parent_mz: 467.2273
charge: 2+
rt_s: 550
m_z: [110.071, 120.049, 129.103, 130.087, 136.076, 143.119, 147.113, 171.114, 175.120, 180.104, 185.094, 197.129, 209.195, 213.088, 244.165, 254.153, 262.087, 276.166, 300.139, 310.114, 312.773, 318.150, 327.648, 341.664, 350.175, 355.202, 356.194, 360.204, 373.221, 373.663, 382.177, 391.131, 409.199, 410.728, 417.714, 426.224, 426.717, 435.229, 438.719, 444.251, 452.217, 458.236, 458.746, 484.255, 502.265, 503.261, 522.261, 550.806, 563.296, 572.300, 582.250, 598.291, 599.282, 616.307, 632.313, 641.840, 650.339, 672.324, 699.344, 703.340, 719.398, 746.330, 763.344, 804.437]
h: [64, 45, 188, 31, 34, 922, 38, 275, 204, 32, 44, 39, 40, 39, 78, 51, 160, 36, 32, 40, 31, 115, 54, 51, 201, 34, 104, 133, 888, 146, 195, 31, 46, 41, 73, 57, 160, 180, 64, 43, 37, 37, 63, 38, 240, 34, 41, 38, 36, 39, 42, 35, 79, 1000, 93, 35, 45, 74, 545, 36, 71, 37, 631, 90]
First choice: GLM(ox)NEPTR 99%
Modified residues: oxidation on M3
Mass error: +1.6 ppm
Matched intensity: 73%
Cleavages seen: 7 of 7
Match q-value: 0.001
Peak assignments:
616.307  y5+
143.119  a2+
373.221  y3+
763.344  y6+
699.344  y6-CH4SO+
171.114  b2+
502.265  y4+
175.120  y1+
350.175  y6-CH4SO++
382.177  y6++
435.229  parent-CH4SO++
262.087  internal M(ox)N
373.663  y6-NH3++
318.150  b3+
356.194  y3-NH3+
599.282  y5-NH3+
438.719  y7++
254.153  b3-CH4SO+
484.255  y4-H2O+
276.166  y2+
598.291  y5-H2O+
300.139  b3-H2O+
391.131  internal M(ox)NE

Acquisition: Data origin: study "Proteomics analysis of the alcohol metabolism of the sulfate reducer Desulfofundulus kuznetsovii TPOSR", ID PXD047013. The biological source of the sample is Desulfofundulus sp. TPOSR. Sample details: strain: TPOSR (DSM 110707); genome: GCF_011393055.1; material: cells; treatment: lactate (20 mM) as electron donor; time: mid-exponential phase. The digest was prepared with trypsin. Instrument: Orbitrap Exploris 480, HCD.